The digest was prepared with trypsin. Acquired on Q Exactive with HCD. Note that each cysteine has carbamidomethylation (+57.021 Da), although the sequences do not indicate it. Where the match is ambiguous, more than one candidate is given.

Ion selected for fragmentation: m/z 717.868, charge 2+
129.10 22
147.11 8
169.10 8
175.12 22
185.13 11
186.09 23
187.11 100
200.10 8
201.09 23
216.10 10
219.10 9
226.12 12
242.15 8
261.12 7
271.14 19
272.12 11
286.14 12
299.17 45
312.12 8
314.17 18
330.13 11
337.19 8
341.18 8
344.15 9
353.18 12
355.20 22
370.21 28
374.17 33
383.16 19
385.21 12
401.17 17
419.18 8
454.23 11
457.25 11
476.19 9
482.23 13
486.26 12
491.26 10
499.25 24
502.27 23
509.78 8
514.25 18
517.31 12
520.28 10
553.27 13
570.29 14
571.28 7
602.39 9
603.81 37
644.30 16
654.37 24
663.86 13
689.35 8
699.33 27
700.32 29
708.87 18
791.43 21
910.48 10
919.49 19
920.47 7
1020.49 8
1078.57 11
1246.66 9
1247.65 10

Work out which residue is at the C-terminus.
R, arginine.

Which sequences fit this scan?
IDGMVQHHTGALR
Assignment confidence: 99%
Other candidates: none

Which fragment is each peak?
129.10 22 unassigned
147.11 8 unassigned
169.10 8 unassigned
175.12 22 y1
185.13 11 unassigned
186.09 23 unassigned
187.11 100 unassigned
200.10 8 unassigned
201.09 23 unassigned
216.10 10 unassigned
219.10 9 unassigned
226.12 12 unassigned
242.15 8 unassigned
261.12 7 unassigned
271.14 19 unassigned
272.12 11 unassigned
286.14 12 b3
299.17 45 unassigned
312.12 8 unassigned
314.17 18 unassigned
330.13 11 unassigned
337.19 8 unassigned
341.18 8 unassigned
344.15 9 unassigned
353.18 12 unassigned
355.20 22 unassigned
370.21 28 unassigned
374.17 33 unassigned
383.16 19 unassigned
385.21 12 unassigned
401.17 17 unassigned
419.18 8 unassigned
454.23 11 unassigned
457.25 11 unassigned
476.19 9 unassigned
482.23 13 unassigned
486.26 12 unassigned
491.26 10 unassigned
499.25 24 unassigned
502.27 23 unassigned
509.78 8 y9++
514.25 18 unassigned
517.31 12 y5
520.28 10 unassigned
553.27 13 unassigned
570.29 14 unassigned
571.28 7 unassigned
602.39 9 unassigned
603.81 37 y11++
644.30 16 b6
654.37 24 y6
663.86 13 unassigned
689.35 8 unassigned
699.33 27 unassigned
700.32 29 unassigned
708.87 18 p-H2O++
791.43 21 y7
910.48 10 unassigned
919.49 19 y8
920.47 7 unassigned
1020.49 8 unassigned
1078.57 11 unassigned
1246.66 9 unassigned
1247.65 10 unassigned

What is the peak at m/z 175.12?
m/z: 175.12 | Ion: y1 | Description: the last residue (R), charge 1+

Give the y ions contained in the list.
y1, y5, y6, y7, y8, y9 and y11.

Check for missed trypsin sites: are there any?
No site was missed.

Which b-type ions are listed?
b3 and b6.